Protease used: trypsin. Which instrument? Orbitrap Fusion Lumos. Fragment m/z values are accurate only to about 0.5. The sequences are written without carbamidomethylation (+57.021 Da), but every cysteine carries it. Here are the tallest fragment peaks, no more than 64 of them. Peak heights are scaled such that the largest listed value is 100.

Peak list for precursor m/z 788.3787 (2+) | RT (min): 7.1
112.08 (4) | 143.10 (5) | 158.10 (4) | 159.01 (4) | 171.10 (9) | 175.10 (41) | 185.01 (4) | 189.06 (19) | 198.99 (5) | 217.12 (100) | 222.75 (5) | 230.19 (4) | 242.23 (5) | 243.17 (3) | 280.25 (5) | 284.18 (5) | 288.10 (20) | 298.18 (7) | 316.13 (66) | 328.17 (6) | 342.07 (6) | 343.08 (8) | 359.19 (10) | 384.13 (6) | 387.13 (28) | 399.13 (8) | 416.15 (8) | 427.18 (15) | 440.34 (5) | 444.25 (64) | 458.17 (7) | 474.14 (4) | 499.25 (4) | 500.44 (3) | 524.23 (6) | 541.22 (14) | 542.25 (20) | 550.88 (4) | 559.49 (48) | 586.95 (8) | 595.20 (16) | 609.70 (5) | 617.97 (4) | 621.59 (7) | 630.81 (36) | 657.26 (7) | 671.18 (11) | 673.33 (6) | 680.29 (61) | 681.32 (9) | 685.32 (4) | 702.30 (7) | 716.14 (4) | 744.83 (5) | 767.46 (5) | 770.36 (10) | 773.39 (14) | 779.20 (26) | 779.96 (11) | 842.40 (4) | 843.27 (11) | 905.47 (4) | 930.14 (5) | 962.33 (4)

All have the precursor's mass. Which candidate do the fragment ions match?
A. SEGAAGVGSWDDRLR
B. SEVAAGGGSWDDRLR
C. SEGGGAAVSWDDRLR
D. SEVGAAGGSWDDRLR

Answer: B
Number of matched b and y ions: 10 for A, 14 for B, 11 for C and 11 for D.

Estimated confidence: 0.99
Peak identities:
158.10,y1-NH3
159.01,W immonium
175.10,y1
189.06,a2
198.99,b2-H2O
217.12,b2
288.10,a3 or y2
298.18,b3-H2O
316.13,b3
359.19,a4
387.13,b4
427.18,y3-NH3
444.25,y3
458.17,b5
541.22,y4-H2O
542.25,y4-NH3
559.49,y4 or y10++
595.20,y11++
630.81,y12++
657.26,y5-NH3
680.29,y13++
744.83,y14++
779.20,prec-H2O++
842.40,y6-H2O